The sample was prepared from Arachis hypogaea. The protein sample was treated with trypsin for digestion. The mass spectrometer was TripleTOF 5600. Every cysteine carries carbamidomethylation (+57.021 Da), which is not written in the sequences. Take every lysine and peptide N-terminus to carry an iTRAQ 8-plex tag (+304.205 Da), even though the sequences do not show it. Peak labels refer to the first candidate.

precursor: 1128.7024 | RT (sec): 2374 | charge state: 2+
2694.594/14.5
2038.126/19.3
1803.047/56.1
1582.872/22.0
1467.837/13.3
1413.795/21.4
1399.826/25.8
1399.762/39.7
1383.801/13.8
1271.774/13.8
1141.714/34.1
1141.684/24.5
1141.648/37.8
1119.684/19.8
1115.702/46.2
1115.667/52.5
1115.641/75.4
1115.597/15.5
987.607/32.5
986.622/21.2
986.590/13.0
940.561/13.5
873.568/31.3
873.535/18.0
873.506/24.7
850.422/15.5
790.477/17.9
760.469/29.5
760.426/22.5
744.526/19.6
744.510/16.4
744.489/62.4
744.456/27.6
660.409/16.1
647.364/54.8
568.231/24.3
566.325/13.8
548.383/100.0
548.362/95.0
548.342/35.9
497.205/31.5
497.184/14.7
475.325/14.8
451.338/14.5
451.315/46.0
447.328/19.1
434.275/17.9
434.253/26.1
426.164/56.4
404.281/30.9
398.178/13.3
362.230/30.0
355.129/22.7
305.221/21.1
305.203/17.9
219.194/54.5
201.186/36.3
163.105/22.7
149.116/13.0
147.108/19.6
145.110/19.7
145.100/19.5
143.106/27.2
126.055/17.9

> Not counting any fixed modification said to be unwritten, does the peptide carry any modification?
Nope.

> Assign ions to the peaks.
y1 +K at 451.315; y2 +P at 548.362; y4 +PV at 744.489; y8 at 1141.684; y10 +LE at 1383.801; b1 +G at 362.230; b2 +I at 475.325; b4 +GD at 647.364; b6 +LL at 873.535; b7 +L at 986.622; b8 +E at 1115.667; b11 +PSN at 1413.795; y6-NH3 at 940.561; a2 at 447.328; parent-H2O 2+ at 1119.684

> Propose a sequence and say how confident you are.
GIGDLLLEPSNVPVPK - 0.99

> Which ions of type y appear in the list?
y1, y2, y4, y8 and y10.